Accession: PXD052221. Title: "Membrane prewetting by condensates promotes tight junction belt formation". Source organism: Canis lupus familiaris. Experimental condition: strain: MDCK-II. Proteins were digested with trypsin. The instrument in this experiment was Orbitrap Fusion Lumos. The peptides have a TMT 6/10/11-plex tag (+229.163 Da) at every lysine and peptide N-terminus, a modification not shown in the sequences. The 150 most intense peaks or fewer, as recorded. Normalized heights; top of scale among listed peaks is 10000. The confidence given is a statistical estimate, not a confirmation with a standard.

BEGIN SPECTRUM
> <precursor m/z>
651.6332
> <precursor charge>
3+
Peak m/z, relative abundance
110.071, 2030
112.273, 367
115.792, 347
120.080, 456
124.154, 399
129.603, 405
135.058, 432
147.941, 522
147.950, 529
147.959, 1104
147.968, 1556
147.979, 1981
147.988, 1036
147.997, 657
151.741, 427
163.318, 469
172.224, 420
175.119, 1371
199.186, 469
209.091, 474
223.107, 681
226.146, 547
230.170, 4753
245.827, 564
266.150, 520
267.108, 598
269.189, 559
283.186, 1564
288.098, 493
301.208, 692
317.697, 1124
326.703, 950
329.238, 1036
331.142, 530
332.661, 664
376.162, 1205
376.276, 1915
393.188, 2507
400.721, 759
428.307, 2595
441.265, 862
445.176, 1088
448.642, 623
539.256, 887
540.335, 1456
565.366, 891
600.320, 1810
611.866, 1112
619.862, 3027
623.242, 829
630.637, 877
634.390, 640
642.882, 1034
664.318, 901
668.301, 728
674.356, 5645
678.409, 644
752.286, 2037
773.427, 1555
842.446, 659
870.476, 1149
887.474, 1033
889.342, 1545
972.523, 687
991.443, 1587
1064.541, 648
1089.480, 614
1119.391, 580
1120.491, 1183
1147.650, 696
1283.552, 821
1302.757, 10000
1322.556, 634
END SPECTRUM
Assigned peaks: 175.119 (y1); 393.188 (y2); 623.242 (y4); 752.286 (y5); 889.342 (y6); 445.176 (y6^2); 301.208 (b1); 664.318 (b4); 1064.541 (b8); 376.162 (y2-NH3); 600.320 (b4-CH4SO); 887.474 (b7-CH4SO); 110.071 (immonium H); 230.170 (intact tag)
Putative IDs:
1) AM[Oxidation]SEVTSLHEDDW[Dioxidation]R	0.90
Modified residues: oxidation on M2 and dioxidation on W13; Molecular formula: C78[13C]4H126N21[15N]O31S; Explained intensity: 25%; Backbone bonds with an ion: 7 of 13; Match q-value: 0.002; Protein match: Lipolysis stimulated lipoprotein receptor (LSR, A0A8C0M5W4); Position in protein: 427-440; Taxon: Canis lupus; Order taken from the database: M2-E4, V5-L8